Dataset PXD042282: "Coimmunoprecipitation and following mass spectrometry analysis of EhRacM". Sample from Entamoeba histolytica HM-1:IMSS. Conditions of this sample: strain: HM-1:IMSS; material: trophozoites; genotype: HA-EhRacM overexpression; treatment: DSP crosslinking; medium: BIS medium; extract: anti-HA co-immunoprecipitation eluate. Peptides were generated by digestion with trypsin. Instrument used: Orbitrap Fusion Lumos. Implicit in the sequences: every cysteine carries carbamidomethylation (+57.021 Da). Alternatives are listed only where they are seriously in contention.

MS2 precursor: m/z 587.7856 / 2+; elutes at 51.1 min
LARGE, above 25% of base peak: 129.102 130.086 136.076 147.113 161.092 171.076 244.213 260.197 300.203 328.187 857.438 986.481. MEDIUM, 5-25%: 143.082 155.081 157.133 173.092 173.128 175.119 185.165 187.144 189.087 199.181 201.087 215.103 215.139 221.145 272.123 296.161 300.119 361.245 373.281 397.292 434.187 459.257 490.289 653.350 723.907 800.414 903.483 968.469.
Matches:
1. STEGFYETIK, probability 99%
Mods: none
Formula: C53H79N11O19
Protein match: RhoGAP domain containing protein (EHI_182930, C4LV70)
Residues: 168-177
Organism: Entamoeba histolytica
Residues whose order the peaks leave open: S1-T2
Fragment annotation: 129.10 [y1-H2O], 147.11 [y1], 857.44 [y7], 136.08 [imm(Y)], 260.20 [y2], 161.09 [a2], 986.48 [y8], 130.09 [y1-NH3], 171.08 [b2-H2O], 189.09 [b2], 653.35 [y5], 361.25 [y3], 490.29 [y4], 215.14 [internal-TI], 187.14 [internal-TI-CO], 968.47 [y8-H2O], 800.41 [y6], 300.12 [b3-H2O]